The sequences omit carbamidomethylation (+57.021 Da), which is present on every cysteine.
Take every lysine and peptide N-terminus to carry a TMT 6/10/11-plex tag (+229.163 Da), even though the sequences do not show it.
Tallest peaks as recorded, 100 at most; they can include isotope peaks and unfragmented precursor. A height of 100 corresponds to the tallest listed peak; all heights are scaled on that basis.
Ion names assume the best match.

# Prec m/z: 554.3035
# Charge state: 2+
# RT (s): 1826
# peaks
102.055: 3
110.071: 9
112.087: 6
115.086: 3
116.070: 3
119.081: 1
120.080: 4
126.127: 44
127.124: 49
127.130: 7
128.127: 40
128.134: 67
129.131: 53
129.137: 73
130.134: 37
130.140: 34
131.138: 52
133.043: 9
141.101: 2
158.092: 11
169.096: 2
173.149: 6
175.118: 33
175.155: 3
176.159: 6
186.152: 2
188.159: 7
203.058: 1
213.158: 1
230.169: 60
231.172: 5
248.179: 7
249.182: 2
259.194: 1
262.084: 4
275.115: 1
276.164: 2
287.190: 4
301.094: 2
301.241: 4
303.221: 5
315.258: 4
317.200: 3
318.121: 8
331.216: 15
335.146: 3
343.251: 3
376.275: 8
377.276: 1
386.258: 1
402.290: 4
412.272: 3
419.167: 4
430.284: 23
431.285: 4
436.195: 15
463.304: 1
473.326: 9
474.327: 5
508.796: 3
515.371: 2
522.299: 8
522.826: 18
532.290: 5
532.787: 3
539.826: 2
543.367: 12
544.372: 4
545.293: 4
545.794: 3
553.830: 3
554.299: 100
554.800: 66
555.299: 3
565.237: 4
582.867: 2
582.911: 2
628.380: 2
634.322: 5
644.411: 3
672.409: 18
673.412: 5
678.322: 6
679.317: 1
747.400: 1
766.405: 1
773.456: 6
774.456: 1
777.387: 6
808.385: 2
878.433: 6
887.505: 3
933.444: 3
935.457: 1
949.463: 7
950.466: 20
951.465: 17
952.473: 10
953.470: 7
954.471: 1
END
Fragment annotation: 102.055 immonium E, 112.087 immonium R-NH3, 126.127 reporter, 127.124 reporter, 127.130 reporter, 128.127 reporter, 128.134 reporter, 129.131 reporter, 129.137 reporter, 130.134 reporter, 130.140 reporter, 131.138 reporter, 133.043 immonium C(cam), 158.092 y1-NH3, 175.118 y1, 230.169 cleaved tag, 231.172 cleaved tag+i, 303.221 a1, 318.121 y2-NH3, 331.216 b1, 335.146 y2, 402.290 a2, 412.272 b2-H2O, 419.167 y3-NH3, 430.284 b2, 431.285 b2+i, 436.195 y3, 515.371 a3, 543.367 b3, 544.372 b3+i, 545.293 prec-H2O²⁺, 545.794 prec-H2O²⁺+i, 554.299 prec²⁺, 554.800 prec²⁺+i, 555.299 prec²⁺+2i, 565.237 y4, 644.411 a4, 672.409 b4, 673.412 b4+i, 678.322 y5, 773.456 b5, 774.456 b5+i, 777.387 y6
Top candidate: TVIETCR
Probability: 0.99
Mods: only the fixed ones
Formula: C43[13C]4H83N12[15N]O15S
Error: -2.9 ppm
Backbone bonds with an ion: 6 of 6
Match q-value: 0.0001
Protein: Sterol-4-alpha-carboxylate 3-dehydrogenase, decarboxylating (Nsdhl, Q9R1J0)
Location: 116-122
Species: Mus musculus
Observed mass: 1106.592 Da
Order taken from the database: none

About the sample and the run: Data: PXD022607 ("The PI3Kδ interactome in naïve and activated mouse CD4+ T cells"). Source species: Mus musculus. The sample: material: CD4+ T cell blasts; extract: streptavidin affinity purification; mixed: p110δ-AviTag vs control pull-down, unstimulated vs TCR-stimulated. The peptides come from proteins digested with trypsin. The peptide ions were fragmented by HCD; the mass spectrometer was Q Exactive Plus.